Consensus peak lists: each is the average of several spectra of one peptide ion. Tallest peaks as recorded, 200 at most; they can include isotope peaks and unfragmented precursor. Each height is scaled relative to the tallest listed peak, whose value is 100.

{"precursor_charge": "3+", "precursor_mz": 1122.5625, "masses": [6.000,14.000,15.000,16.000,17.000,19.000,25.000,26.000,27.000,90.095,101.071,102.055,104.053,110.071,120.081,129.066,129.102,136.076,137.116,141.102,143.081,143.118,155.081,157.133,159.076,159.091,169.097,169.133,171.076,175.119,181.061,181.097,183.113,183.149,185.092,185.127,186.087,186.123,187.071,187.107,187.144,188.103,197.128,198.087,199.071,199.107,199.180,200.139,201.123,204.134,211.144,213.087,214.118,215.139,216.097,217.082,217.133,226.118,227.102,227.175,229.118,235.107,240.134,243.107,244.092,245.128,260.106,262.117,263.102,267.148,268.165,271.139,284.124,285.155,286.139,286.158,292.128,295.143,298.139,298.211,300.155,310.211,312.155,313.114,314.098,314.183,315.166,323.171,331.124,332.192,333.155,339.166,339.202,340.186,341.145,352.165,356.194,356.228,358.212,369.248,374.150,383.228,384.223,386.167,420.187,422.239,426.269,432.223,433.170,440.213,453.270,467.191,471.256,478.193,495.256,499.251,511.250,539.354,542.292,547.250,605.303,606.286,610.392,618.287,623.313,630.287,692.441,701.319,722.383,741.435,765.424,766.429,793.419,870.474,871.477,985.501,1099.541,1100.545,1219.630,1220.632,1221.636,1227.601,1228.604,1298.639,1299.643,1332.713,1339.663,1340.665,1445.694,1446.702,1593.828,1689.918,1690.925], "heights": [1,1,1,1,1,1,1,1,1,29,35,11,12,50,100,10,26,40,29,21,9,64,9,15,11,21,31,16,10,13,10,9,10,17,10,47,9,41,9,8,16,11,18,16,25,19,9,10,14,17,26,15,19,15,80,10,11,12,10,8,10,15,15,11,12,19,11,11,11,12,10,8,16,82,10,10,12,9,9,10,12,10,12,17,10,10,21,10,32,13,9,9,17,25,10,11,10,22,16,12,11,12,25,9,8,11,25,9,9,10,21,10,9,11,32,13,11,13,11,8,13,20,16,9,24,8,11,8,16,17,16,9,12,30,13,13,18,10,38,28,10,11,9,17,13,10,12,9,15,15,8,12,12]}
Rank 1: LNVM(carb)QNLLTAHPDVQAVFAQNDEMALGALR(carb) [60%] or KVLFSHPGSNDLDATVVYGVNQDQLRAEHR [15%]
More than one peptide fits the precursor and some of the fragments.
Matched peaks, taking the likeliest candidate: 101.07 Q immonium, 102.06 E immonium, 104.05 M immonium, 110.07 H immonium, 120.08 F immonium, 200.14 a2, 314.18 y2-NH3, 1445.69 b26-NH3 2+

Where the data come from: The sample under study is from Escherichia coli. Tandem mass spectra were obtained by HCD.